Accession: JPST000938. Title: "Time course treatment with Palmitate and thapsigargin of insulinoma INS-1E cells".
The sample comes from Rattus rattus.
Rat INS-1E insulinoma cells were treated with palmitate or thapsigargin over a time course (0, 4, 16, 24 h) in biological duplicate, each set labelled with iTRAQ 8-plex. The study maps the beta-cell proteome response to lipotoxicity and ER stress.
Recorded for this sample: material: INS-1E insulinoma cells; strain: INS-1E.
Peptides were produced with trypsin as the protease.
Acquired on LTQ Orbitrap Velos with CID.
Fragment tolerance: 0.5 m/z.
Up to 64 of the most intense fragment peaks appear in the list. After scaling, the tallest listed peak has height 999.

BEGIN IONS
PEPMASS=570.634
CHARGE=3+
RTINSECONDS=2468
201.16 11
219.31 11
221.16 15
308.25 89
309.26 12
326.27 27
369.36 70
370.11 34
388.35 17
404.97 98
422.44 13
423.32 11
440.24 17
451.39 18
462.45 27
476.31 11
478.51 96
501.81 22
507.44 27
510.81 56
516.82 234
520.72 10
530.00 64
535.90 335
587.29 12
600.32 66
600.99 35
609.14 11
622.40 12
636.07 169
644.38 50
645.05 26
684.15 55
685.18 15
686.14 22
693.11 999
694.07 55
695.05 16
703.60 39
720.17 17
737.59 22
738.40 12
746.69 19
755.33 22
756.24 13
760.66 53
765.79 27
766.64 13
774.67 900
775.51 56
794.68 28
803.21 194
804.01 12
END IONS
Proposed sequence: [iTRAQ8plex]-K[iTRAQ8plex]AFDEANYGS
Probability correct: 99%
Monoisotopic mass: 1708.8882 Da
Order not shown by the fragments: none
Fragment matches:
y3-18: 308.25
y3: 326.27
b2(2+): 404.97
b3(2+): 478.51
b4(2+): 535.90
b5(2+): 600.32
b6(2+): 636.07
b7(2+): 693.11
b1: 737.59
b1 iso1: 738.40
y7: 755.33
y7 iso1: 756.24
b8(2+): 774.67
b9(2+): 803.21